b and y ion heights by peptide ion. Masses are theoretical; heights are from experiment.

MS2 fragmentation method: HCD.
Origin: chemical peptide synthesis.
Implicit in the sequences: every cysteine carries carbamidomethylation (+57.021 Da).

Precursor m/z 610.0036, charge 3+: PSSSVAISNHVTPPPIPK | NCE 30
[147.113, 7%] [y(1)],[185.092, 19%] [b(2)],[244.166, 100%] [y(2)],[272.124, 4%] [b(3)],[324.708, 1%] [y(6)++],[357.250, 1%] [y(3)],[359.156, 5%] [b(4)],[454.302, 3%] [y(4)],[458.225, 4%] [b(5)],[490.743, 24%] [b(10)++]
[493.295, 4%] [y(9)++],[529.262, 6%] [b(6)],[540.278, 8%] [b(11)++],[550.317, 1%] [y(10)++],[551.355, 9%] [y(5)],[590.801, 13%] [b(12)++],[593.833, 5%] [y(11)++],[639.328, 11%] [b(13)++],[642.346, 3%] [b(7)],[648.408, 30%] [y(6)]
[650.375, 5%] [y(12)++],[685.893, 13%] [y(13)++],[687.854, 11%] [b(14)++],[729.378, 1%] [b(8)],[735.427, 6%] [y(14)++],[736.381, 9%] [b(15)++],[749.456, 28%] [y(7)],[778.943, 7%] [y(15)++],[792.923, 3%] [b(16)++],[822.459, 21%] [y(16)++]
[843.421, 3%] [b(9)],[848.524, 8%] [y(8)],[865.975, 23%] [y(17)++],[980.480, 2%] [b(10)],[985.583, 2%] [y(9)],[1079.548, 2%] [b(11)],[1099.626, 2%] [y(10)],[1180.596, 9%] [b(12)],[1186.658, 4%] [y(11)],[1277.648, 1%] [b(13)]
[1299.742, 1%] [y(12)],[1370.779, 1%] [y(13)]

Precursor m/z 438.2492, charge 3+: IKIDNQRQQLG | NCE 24
[189.123, 10%] [y(2)],[242.186, 4%] [b(2)],[292.674, 1%] [b(5)++],[355.270, 1%] [b(3)],[356.703, 1%] [b(6)++],[422.225, 1%] [y(7)++],[434.754, 5%] [b(7)++],[470.297, 3%] [b(4)],[498.783, 21%] [b(8)++],[536.281, 1%] [y(9)++]
[562.812, 100%] [b(9)++],[600.328, 3%] [y(10)++],[601.342, 3%] [y(5)],[619.354, 6%] [b(10)++],[868.500, 1%] [b(7)]

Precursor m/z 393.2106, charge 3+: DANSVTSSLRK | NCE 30
[147.113, 30%] [y(1)],[187.071, 22%] [b(2)],[252.169, 1%] [y(4)++],[295.685, 6%] [y(5)++],[301.114, 2%] [b(3)],[303.214, 4%] [y(2)],[346.208, 28%] [y(6)++],[395.743, 8%] [y(7)++],[416.298, 7%] [y(3)],[439.259, 11%] [y(8)++]
[496.280, 11%] [y(9)++],[503.330, 22%] [y(4)],[531.799, 2%] [y(10)++],[590.362, 47%] [y(5)],[691.410, 100%] [y(6)],[790.478, 20%] [y(7)],[877.510, 4%] [y(8)]

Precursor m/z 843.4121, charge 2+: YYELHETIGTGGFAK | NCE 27
[147.113, 18%] [y(1)],[218.150, 23%] [y(2)],[327.134, 47%] [b(2)],[365.218, 7%] [y(3)],[422.240, 7%] [y(4)],[456.177, 68%] [b(3)],[479.261, 17%] [y(5)],[559.285, 65%] [y(11)++],[569.261, 13%] [b(4)],[580.309, 12%] [y(6)]
[615.828, 41%] [y(12)++],[637.330, 58%] [y(7)],[661.307, 8%] [b(12)++],[680.349, 47%] [y(13)++],[706.320, 37%] [b(5)],[734.841, 2%] [b(13)++],[750.414, 22%] [y(8)],[761.880, 36%] [y(14)++],[770.359, 1%] [b(14)++],[835.362, 41%] [b(6)]
[851.462, 64%] [y(9)],[936.410, 19%] [b(7)],[980.505, 88%] [y(10)],[1049.494, 19%] [b(8)],[1106.515, 8%] [b(9)],[1117.564, 100%] [y(11)],[1207.563, 5%] [b(10)],[1230.648, 26%] [y(12)],[1264.584, 3%] [b(11)],[1321.606, 14%] [b(12)]
[1359.690, 19%] [y(13)],[1468.674, 10%] [b(13)],[1539.711, 14%] [b(14)]

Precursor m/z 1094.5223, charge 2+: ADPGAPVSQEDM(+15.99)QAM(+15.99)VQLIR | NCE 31
[175.119, 49%] [y(1)],[288.203, 31%] [y(2)],[341.146, 33%] [b(4)],[401.287, 33%] [y(3)],[412.183, 90%] [b(5)],[529.346, 37%] [y(4)],[608.304, 29%] [b(7)],[628.414, 22%] [y(5)],[775.449, 21%] [y(6)],[846.487, 24%] [y(7)]
[888.935, 79%] [y(15)++],[924.453, 17%] [y(16)++],[974.545, 13%] [y(8)],[1001.490, 100%] [y(18)++],[1121.581, 21%] [y(9)],[1236.608, 27%] [y(10)],[1580.741, 17%] [y(13)],[1776.862, 20%] [y(15)]

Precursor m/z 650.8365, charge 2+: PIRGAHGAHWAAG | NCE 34
[345.196, 8%] [b(7)++],[380.714, 12%] [b(8)++],[404.193, 5%] [y(4)],[449.244, 90%] [b(9)++],[495.304, 5%] [b(5)],[541.252, 7%] [y(5)],[542.283, 31%] [b(10)++],[577.802, 100%] [b(11)++],[613.320, 32%] [b(12)++],[632.363, 11%] [b(6)]
[689.384, 10%] [b(7)],[760.421, 53%] [b(8)],[897.480, 41%] [b(9)]

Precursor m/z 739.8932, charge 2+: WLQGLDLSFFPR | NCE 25
[175.119, 3%] [y(1)],[272.172, 94%] [y(2)],[300.171, 46%] [b(2)],[419.240, 19%] [y(3)],[428.229, 26%] [b(3)],[485.251, 7%] [b(4)],[566.309, 14%] [y(4)],[590.311, 53%] [y(10)++],[598.335, 10%] [b(5)],[646.854, 12%] [y(11)++]
[653.341, 37%] [y(5)],[713.362, 7%] [b(6)],[766.425, 25%] [y(6)],[826.446, 4%] [b(7)],[881.452, 54%] [y(7)],[913.478, 1%] [b(8)],[994.536, 18%] [y(8)],[1051.557, 100%] [y(9)],[1060.546, 2%] [b(9)],[1179.616, 95%] [y(10)]
[1207.615, 4%] [b(10)],[1292.700, 12%] [y(11)]

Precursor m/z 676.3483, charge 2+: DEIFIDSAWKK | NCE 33
[147.113, 6%] [y(1)],[245.077, 100%] [b(2)],[275.208, 11%] [y(2)],[358.161, 37%] [b(3)],[424.237, 2%] [y(7)++],[461.287, 11%] [y(3)],[497.771, 9%] [y(8)++],[505.229, 8%] [b(4)],[532.324, 4%] [y(4)],[554.313, 9%] [y(9)++]
[618.313, 1%] [b(5)],[618.835, 1%] [y(10)++],[619.356, 17%] [y(5)],[734.383, 32%] [y(6)],[847.467, 37%] [y(7)],[994.536, 52%] [y(8)],[1107.620, 8%] [y(9)]

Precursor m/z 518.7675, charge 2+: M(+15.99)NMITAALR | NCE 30
[175.119, 13%] [y(1)],[262.086, 47%] [b(2)],[288.203, 4%] [y(2)],[359.240, 9%] [y(3)],[393.126, 41%] [b(3)],[430.277, 18%] [y(4)],[531.325, 100%] [y(5)],[644.409, 82%] [y(6)],[775.449, 47%] [y(7)],[889.492, 16%] [y(8)]

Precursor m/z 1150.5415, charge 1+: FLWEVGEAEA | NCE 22
[261.160, 1%] [b(2)],[290.135, 1%] [y(3)],[419.177, 1%] [y(4)],[447.239, 5%] [b(3)],[476.199, 3%] [y(5)],[575.267, 36%] [y(6)],[576.282, 40%] [b(4)],[675.350, 70%] [b(5)],[704.310, 15%] [y(7)],[732.372, 24%] [b(6)]
[861.414, 69%] [b(7)],[890.389, 21%] [y(8)],[932.451, 100%] [b(8)],[1003.473, 2%] [y(9)],[1061.494, 100%] [b(9)]

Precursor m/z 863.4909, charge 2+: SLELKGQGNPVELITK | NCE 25
[147.113, 7%] [y(1)],[201.123, 12%] [b(2)],[248.160, 31%] [y(2)],[330.166, 49%] [b(3)],[361.245, 18%] [y(3)],[443.250, 39%] [b(4)],[474.329, 19%] [y(4)],[562.309, 2%] [b(11)++],[571.345, 15%] [b(5)],[603.371, 11%] [y(5)]
[626.830, 18%] [b(12)++],[628.366, 10%] [b(6)],[642.370, 29%] [y(12)++],[683.372, 25%] [b(13)++],[698.912, 42%] [y(13)++],[739.914, 7%] [b(14)++],[756.425, 22%] [b(7)],[763.433, 31%] [y(14)++],[790.438, 11%] [b(15)++],[799.492, 25%] [y(7)]
[813.446, 4%] [b(8)],[819.975, 2%] [y(15)++],[913.535, 9%] [y(8)],[927.489, 20%] [b(9)],[970.557, 29%] [y(9)],[1098.615, 9%] [y(10)],[1123.611, 7%] [b(11)],[1155.637, 100%] [y(11)],[1252.653, 13%] [b(12)],[1283.732, 17%] [y(12)]
[1365.737, 11%] [b(13)],[1396.816, 2%] [y(13)],[1478.821, 11%] [b(14)]

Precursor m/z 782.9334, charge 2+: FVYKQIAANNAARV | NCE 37
[247.144, 57%] [b(2)],[274.187, 4%] [y(2)],[345.224, 4%] [y(3)],[410.207, 7%] [b(3)],[416.262, 5%] [y(4)],[530.305, 7%] [y(5)],[538.302, 4%] [b(4)],[578.333, 9%] [y(11)++],[644.347, 14%] [y(6)],[659.865, 2%] [y(12)++]
[666.361, 19%] [b(5)],[715.385, 34%] [y(7)],[779.445, 3%] [b(6)],[786.422, 89%] [y(8)],[850.482, 1%] [b(7)],[899.506, 82%] [y(9)],[1027.564, 100%] [y(10)],[1155.659, 25%] [y(11)],[1318.723, 21%] [y(12)]

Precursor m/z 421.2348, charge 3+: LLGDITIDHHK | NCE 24
[147.113, 6%] [y(1)],[227.175, 13%] [b(2)],[284.172, 7%] [y(2)],[375.698, 5%] [y(6)++],[399.224, 4%] [b(4)],[432.240, 14%] [y(7)++],[489.754, 4%] [y(8)++],[518.265, 100%] [y(9)++],[536.258, 12%] [y(4)],[574.807, 48%] [y(10)++]
[649.342, 13%] [y(5)],[750.389, 21%] [y(6)],[863.473, 3%] [y(7)],[1035.522, 2%] [y(9)]

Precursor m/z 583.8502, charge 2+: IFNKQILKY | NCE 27
[182.081, 48%] [y(1)],[261.160, 34%] [b(2)],[310.176, 66%] [y(2)],[372.724, 5%] [b(6)++],[375.203, 7%] [b(3)],[423.260, 15%] [y(3)],[453.774, 24%] [y(7)++],[493.313, 10%] [b(8)++],[503.298, 12%] [b(4)],[527.308, 65%] [y(8)++]
[631.356, 19%] [b(5)],[664.403, 14%] [y(5)],[744.440, 60%] [b(6)],[792.498, 16%] [y(6)],[857.524, 100%] [b(7)],[906.541, 69%] [y(7)],[1053.609, 33%] [y(8)]